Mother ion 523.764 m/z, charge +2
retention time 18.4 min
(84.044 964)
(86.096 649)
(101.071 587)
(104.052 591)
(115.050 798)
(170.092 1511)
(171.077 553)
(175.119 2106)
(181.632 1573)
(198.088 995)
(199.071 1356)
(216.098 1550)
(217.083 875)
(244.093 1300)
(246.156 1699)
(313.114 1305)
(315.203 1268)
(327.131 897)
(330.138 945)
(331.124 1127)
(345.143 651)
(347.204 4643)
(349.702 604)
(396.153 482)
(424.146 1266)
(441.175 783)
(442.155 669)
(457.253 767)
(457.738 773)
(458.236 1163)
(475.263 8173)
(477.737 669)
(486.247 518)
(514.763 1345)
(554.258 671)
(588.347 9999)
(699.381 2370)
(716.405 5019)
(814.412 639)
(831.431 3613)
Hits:
#1 GGTDQLQTAR 99%
Mods: none
Cleavages seen: 8 of 9
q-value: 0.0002
Organism: Arabidopsis thaliana
Precursor neutral mass: 1045.513 Da
Order taken from the database: none
Fragment annotation:
(84.044 964) <imm. Q-NH3>
(86.096 649) <imm. L/I>
(101.071 587) <imm. Q>
(104.052 591) <none>
(115.050 798) <b2>
(170.092 1511) <none>
(171.077 553) <none>
(175.119 2106) <y1>
(181.632 1573) <none>
(198.088 995) <b3-H2O>
(199.071 1356) <int TD-H2O>
(216.098 1550) <b3>
(217.083 875) <int TD>
(244.093 1300) <int DQ>
(246.156 1699) <y2>
(313.114 1305) <b4-H2O>
(315.203 1268) <none>
(327.131 897) <int TDQ-H2O>
(330.138 945) <none>
(331.124 1127) <b4>
(345.143 651) <int TDQ>
(347.204 4643) <y3>
(349.702 604) <y6-H2O²⁺>
(396.153 482) <none>
(424.146 1266) <none>
(441.175 783) <b5-H2O>
(442.155 669) <b5-NH3>
(457.253 767) <y4-H2O>
(457.738 773) <y8-H2O²⁺>
(458.236 1163) <y4-NH3>
(475.263 8173) <y4>
(477.737 669) <none>
(486.247 518) <y9-H2O²⁺>
(514.763 1345) <parent-H2O²⁺>
(554.258 671) <b6-H2O>
(588.347 9999) <y5>
(699.381 2370) <y6-NH3>
(716.405 5019) <y6>
(814.412 639) <y7-NH3>
(831.431 3613) <y7>

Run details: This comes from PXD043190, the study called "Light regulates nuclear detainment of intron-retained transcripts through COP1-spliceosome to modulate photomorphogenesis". Sample source (organism): Arabidopsis thaliana. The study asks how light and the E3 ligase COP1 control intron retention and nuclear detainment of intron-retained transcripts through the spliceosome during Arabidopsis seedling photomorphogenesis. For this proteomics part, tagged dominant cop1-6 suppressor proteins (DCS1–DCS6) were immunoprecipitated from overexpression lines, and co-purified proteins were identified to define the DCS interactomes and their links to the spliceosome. Experimental condition: genotype: DCS3 overexpression (HA tag); treatment: immunoprecipitation bait DCS3 (HA tag). For digestion, trypsin was used. Instrument: Orbitrap Fusion (fragmentation by HCD).